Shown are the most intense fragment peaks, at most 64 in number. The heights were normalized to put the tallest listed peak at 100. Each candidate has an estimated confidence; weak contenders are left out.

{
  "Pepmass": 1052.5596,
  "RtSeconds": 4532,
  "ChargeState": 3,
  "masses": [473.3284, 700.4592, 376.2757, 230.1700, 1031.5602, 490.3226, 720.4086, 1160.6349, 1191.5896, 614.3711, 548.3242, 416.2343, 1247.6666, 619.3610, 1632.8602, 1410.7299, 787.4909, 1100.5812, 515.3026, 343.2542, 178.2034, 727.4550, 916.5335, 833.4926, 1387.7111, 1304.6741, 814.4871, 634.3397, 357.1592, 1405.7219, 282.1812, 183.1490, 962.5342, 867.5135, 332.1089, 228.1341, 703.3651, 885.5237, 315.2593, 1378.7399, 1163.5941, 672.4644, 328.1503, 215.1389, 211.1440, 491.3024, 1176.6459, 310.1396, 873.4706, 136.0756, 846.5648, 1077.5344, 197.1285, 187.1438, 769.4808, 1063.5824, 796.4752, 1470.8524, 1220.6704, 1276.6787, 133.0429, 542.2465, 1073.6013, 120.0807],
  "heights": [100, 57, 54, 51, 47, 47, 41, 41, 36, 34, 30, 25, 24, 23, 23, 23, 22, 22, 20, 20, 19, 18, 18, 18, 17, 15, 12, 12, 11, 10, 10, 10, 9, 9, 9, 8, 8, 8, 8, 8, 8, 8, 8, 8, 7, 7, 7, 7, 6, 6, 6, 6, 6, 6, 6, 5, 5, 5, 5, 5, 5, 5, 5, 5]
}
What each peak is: 120.0807 imm. F; 133.0429 imm. C(cam); 136.0756 imm. Y; 183.1490 internal PI-CO; 187.1438 internal LT-CO; 197.1285 internal LT-H2O; 211.1440 internal PI; 215.1389 internal LT; 228.1341 internal LN; 230.1700 intact tag; 310.1396 internal PTE-H2O; 315.2593 a1+; 328.1503 internal PTE; 332.1089 internal SED; 343.2542 b1+; 376.2757 y1+; 490.3226 b2+; 491.3024 y2+; 542.2465 internal PISED; 548.3242 y3+; 619.3610 y4+; 672.4644 a4+; 700.4592 b4+; 720.4086 y5+; 769.4808 b5-H2O+; 787.4909 b5+; 833.4926 y6+; 916.5335 b6+; 962.5342 y7+; 1031.5602 b7+; 1063.5824 y8+; 1160.6349 y9+; 1163.5941 a8+; 1191.5896 b8+; 1247.6666 y10+; 1276.6787 a9+; 1304.6741 b9+; 1387.7111 b10-H2O+; 1405.7219 b10+; 1410.7299 y11+; 1632.8602 b12+
Sequence: [TMT6plex]-IFPISEDC[Carbamidomethyl]LTLNIYSPTEITAGDK[TMT6plex]
Estimated probability: 99%
Alternatives: none close
PTMs: a TMT 6/10/11-plex tag on the N-terminus, carbamidomethylation on C8 and a TMT 6/10/11-plex tag on K24
Molecular formula: C136[13C]8H229N29[15N]2O45S
Monoisotopic mass: 3154.6514 Da
Bonds covered: 21 of 23
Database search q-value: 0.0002
Residues the ladder does not order: P3-I4, L11-N12
Looks chimeric with: [TMT6plex]-ADVVISAFGSVLEDPK[TMT6plex] (2+), giving 416.2343 b2+; 473.3284 y2+; 515.3026 b3+; 614.3711 b4+; 727.4550 b5+; 814.4871 b6+; 885.5237 b7+; 1073.6013 y8+; 1176.6459 b10+; 1220.6704 y9+; 1378.7399 y11+

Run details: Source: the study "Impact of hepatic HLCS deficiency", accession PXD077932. Sample origin: Mus musculus. Conditions of this sample: run type: fraction series; material: liver; genotype: Hlcs floxed; time: 24 h fasted; tmt mix: eGFP-injected control and iCre-injected Hlcs liver knockout; fraction: 11. The peptides result from digestion with trypsin. Mass spectrometer: Orbitrap Fusion Lumos. Fragmentation method: HCD.